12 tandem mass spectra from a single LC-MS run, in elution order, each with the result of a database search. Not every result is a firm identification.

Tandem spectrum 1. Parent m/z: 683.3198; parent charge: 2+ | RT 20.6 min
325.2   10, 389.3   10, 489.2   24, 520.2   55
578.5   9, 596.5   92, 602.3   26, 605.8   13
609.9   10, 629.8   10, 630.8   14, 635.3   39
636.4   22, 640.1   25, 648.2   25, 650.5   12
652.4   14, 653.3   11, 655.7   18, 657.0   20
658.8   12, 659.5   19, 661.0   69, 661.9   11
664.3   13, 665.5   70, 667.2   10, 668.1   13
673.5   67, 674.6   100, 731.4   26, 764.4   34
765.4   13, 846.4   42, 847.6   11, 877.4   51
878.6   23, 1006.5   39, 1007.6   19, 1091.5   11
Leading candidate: SSK[Carbamidomethyl]ELEDMNQK (confidence 70%)
Peak annotations: 389.3 is y3, 489.2 is b4, 520.2 is y4, 596.5 is y9 2+, 602.3 is b5, 635.3 is y5, 636.4 is y5 13C, 640.1 is y10 2+, 674.6 is p-H2O 2+, 731.4 is b6, 764.4 is y6, 765.4 is y6 13C, 846.4 is b7, 847.6 is b7 13C, 877.4 is y7, 878.6 is y7 13C, 1006.5 is y8, 1007.6 is y8 13C, 1091.5 is b9

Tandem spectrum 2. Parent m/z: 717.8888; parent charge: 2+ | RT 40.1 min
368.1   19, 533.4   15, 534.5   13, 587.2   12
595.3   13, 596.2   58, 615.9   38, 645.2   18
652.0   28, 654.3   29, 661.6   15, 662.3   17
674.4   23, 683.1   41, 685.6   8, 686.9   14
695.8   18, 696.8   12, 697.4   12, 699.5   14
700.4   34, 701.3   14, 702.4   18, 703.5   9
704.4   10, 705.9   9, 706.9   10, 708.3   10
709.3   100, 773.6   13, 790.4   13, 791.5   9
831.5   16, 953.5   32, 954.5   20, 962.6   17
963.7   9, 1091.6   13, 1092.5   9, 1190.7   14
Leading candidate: LMVEMEK[Carbamidomethyl]KLEK (confidence 25%); else LMVEMEKK[Carbamidomethyl]LEK (confidence 25%); else LMVEMEKKLE[Carbamidomethyl]K (confidence 15%); else LMVEME[Carbamidomethyl]KKLEK (confidence 5%)
These differ only in where the modification sits.
Peak annotations, assuming the first: 596.2 is y9 2+, 661.6 is y10 2+, 702.4 is y5, 703.5 is y5 13C, 709.3 is p-H2O 2+, 831.5 is y6, 962.6 is y7, 963.7 is y7 13C, 1091.6 is y8, 1092.5 is y8 13C, 1190.7 is y9

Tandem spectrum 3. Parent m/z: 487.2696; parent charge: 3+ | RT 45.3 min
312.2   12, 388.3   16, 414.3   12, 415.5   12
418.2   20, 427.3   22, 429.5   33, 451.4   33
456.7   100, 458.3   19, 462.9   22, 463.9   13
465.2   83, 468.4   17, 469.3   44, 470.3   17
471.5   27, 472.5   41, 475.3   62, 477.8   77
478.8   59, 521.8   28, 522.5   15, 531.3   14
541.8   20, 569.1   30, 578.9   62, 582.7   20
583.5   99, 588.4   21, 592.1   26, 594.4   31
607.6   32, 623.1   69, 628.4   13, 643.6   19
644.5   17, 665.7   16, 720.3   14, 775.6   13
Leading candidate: unassigned

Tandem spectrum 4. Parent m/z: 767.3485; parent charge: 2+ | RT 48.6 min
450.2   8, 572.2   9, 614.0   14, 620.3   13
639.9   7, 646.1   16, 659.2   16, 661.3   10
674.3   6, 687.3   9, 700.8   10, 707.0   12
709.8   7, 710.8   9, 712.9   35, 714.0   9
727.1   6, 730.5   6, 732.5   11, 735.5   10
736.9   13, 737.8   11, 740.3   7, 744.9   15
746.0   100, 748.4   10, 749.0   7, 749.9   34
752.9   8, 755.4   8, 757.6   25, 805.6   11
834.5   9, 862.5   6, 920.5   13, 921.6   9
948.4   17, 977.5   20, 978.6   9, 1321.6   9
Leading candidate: LVDSK[Carbamyl]NFDDYM[Oxidation]K (confidence 40%)
Peak annotations: 572.2 is y4, 661.3 is y10 2+, 687.3 is y5, 834.5 is y6, 948.4 is y7, 1321.6 is y10

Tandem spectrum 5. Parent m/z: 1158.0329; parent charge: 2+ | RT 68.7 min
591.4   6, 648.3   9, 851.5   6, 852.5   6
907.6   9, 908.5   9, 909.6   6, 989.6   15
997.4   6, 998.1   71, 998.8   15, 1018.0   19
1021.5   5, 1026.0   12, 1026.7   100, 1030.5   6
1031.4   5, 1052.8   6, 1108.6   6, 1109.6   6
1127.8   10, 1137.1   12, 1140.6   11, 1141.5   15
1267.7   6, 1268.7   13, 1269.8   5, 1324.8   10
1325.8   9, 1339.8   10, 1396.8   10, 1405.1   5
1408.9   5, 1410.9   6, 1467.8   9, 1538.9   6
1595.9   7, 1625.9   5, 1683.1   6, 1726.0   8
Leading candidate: no confident match

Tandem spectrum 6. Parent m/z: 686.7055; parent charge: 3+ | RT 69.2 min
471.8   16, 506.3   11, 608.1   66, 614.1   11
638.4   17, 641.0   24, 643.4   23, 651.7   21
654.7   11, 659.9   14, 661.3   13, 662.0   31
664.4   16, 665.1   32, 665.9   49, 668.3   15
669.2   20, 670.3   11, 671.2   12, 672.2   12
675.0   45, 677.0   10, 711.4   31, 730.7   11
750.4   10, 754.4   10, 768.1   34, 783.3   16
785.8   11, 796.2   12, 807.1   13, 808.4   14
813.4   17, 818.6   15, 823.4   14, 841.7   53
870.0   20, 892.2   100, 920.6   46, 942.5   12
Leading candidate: AFTGFIVEADTPGIH[Carbamidomethyl]IGKK (confidence 10%); else AFTGFIVE[Carbamidomethyl]ADTPGIHIGKK (confidence 10%); else AFTGFIVEADTPGIHIGK[Carbamidomethyl]K (confidence 10%); else AFTGFIVEAD[Carbamidomethyl]TPGIHIGKK (confidence 10%)
These differ only in where the modification sits.
Peak annotations, assuming the first: 662.0 is y12 2+, 711.4 is y13 2+, 768.1 is y14 2+, 841.7 is y15 2+, 870.0 is y16 2+, 892.2 is b17 2+, 920.6 is y17 2+

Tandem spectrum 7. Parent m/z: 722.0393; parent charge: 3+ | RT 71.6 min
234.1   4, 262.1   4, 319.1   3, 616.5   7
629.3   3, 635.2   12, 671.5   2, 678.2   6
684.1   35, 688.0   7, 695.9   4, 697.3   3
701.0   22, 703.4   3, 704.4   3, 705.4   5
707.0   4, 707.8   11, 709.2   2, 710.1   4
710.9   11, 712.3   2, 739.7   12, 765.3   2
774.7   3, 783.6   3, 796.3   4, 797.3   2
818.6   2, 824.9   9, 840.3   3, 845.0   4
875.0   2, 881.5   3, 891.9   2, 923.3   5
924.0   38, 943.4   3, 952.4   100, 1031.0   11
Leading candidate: NFGPTGIGFGGLTQQVEK[Carbamidomethyl]KE (confidence 10%); else NFGPTGIGFGGLTQQVEKK[Carbamidomethyl]E (confidence 10%); else NFGPTGIGFGGLTQQVE[Carbamidomethyl]KKE (confidence 10%); else NFGPTGIGFGGLTQQVEKKE[Carbamidomethyl] (confidence 5%)
These differ only in where the modification sits.
Peak annotations, assuming the first: 234.1 is a2, 262.1 is b2, 319.1 is b3, 635.2 is y18 3+, 684.1 is y19 3+, 710.9 is y12 2+, 739.7 is y13 2+, 824.9 is y15 2+, 875.0 is y16 2+, 924.0 is y17 2+, 952.4 is y18 2+

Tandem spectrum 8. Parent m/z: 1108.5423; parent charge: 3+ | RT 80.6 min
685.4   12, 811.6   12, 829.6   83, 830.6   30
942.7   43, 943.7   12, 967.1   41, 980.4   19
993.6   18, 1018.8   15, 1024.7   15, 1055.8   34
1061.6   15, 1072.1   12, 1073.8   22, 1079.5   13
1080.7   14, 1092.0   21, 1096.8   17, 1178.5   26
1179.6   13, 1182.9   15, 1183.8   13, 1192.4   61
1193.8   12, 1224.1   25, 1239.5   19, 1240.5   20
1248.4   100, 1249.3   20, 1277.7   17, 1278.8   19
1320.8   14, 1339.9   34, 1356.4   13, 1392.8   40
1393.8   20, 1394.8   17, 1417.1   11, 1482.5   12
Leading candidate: C[Carbamidomethyl]QGGN[Ammonia-loss]NAGHTVVVDGKEYDFHLLPSGIINTK (confidence 15%); else C[Carbamidomethyl]QGGNN[Ammonia-loss]AGHTVVVDGKEYDFHLLPSGIINTK (confidence 15%); else C[Carbamidomethyl]Q[Ammonia-loss]GGNNAGHTVVVDGKEYDFHLLPSGIINTK (confidence 10%)
These differ only in where the modification sits.
Peak annotations, assuming the first: 685.4 is b7, 811.6 is y8-H2O, 829.6 is y8, 830.6 is y8 13C, 942.7 is y9, 943.7 is y9 13C, 980.4 is b10, 1055.8 is y10, 1061.6 is b11-H2O, 1073.8 is y19 2+, 1079.5 is b11, 1178.5 is b12, 1179.6 is b12 13C, 1182.9 is b22-H2O 2+, 1248.4 is b23 2+, 1277.7 is b13, 1339.9 is y12, 1392.8 is b14, 1393.8 is b14 13C

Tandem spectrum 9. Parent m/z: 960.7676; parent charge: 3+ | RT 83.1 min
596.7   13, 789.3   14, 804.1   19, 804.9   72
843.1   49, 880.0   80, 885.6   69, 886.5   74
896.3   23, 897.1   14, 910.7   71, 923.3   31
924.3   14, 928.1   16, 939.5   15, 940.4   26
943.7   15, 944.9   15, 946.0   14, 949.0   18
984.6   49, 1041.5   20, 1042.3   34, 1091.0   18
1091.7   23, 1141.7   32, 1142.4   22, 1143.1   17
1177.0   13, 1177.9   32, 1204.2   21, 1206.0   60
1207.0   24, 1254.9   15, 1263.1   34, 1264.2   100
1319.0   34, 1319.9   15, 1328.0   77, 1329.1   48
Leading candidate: LLEN[Deamidated]GATVDFQDRLDC[Carbamidomethyl]TAMHWAC[Carbamidomethyl]R (confidence 25%); else LLENGATVDFQDR[Deamidated]LDC[Carbamidomethyl]TAMHWAC[Carbamidomethyl]R (confidence 10%); else LLENGATVDFQ[Deamidated]DRLDC[Carbamidomethyl]TAMHWAC[Carbamidomethyl]R (confidence 5%)
These differ only in where the modification sits.
Peak annotations, assuming the first: 596.7 is y9 2+, 789.3 is y12 2+, 804.1 is y20 3+, 885.6 is y22 3+, 910.7 is y14 2+, 923.3 is y23 3+, 1041.5 is y16 2+, 1091.0 is y17 2+, 1141.7 is y18 2+, 1177.0 is y19 2+, 1206.0 is y20 2+, 1263.1 is y21 2+, 1328.0 is y22 2+

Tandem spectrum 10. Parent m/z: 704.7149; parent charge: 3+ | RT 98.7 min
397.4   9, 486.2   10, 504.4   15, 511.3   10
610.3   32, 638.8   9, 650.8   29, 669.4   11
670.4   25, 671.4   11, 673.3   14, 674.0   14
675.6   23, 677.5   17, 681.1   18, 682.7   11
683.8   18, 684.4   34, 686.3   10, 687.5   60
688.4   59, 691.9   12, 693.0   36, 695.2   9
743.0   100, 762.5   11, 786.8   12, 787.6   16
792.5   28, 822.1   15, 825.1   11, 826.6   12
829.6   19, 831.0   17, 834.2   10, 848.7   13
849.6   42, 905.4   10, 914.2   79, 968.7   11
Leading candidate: E[Carbamidomethyl]VENVAITALEGLKGDLAGR (confidence 25%); else [Carbamidomethyl]-EVENVAITALEGLKGDLAGR (confidence 5%); else EVE[Carbamidomethyl]NVAITALEGLKGDLAGR (confidence 5%)
These differ only in where the modification sits.
Peak annotations, assuming the first: 511.3 is b4-H2O, 650.8 is y13 2+, 743.0 is y15 2+, 792.5 is y16 2+, 829.6 is y8, 849.6 is y17 2+, 914.2 is y18 2+

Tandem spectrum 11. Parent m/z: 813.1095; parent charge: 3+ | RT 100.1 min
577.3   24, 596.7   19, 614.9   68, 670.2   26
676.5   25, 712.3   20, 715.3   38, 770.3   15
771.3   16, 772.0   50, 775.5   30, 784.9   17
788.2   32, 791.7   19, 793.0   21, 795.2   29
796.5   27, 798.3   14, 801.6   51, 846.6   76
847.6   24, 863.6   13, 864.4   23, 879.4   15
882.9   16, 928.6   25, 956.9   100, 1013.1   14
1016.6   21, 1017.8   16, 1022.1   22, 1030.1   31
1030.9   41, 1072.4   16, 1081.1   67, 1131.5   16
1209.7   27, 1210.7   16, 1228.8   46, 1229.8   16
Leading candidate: YNTFGEALK[Carbamidomethyl]QPDGIAVVGIFLK (confidence 70%)
Peak annotations: 577.3 is y5, 614.9 is y12 2+, 676.5 is y6, 712.3 is b6, 775.5 is y7, 796.5 is b14 2+, 846.6 is y8, 847.6 is y8 13C, 863.6 is y16 2+, 879.4 is b8-NH3, 956.9 is y18 2+, 1016.6 is y10, 1017.8 is y10 13C, 1030.1 is y19 2+, 1131.5 is y11, 1209.7 is b10, 1210.7 is b10 13C, 1228.8 is y12, 1229.8 is y12 13C

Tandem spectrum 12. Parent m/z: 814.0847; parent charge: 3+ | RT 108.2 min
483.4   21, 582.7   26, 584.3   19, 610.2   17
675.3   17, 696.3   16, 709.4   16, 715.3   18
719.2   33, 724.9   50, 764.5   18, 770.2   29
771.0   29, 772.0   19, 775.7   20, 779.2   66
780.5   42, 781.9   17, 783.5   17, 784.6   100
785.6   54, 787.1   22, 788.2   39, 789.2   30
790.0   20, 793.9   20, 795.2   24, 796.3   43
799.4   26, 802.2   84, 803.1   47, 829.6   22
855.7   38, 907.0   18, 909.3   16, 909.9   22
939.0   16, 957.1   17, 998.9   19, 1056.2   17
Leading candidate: [Carbamidomethyl]-ALNVEPDGTGLTC[Carbamidomethyl]SLAPNILSQL (confidence 35%)
Peak annotations: 584.3 is b5, 784.6 is y7, 785.6 is y7 13C, 855.7 is y8

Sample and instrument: Taxon: Mus musculus. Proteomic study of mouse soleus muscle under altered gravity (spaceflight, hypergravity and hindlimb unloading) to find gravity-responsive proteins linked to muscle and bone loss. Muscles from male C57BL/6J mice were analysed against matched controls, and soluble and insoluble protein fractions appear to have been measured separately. Soleus muscle proteins, apparently split into soluble and insoluble fractions, tryptic digestion, LC-MS/MS data-dependent acquisition on LTQ Orbitrap Elite; Mascot search against UniProt, 1% FDR; label-free quantification in Progenesis. Enzyme used for proteolysis: trypsin. Acquisition instrument: LTQ Orbitrap Elite. MS2 resolution: low (0.5 m/z tolerance).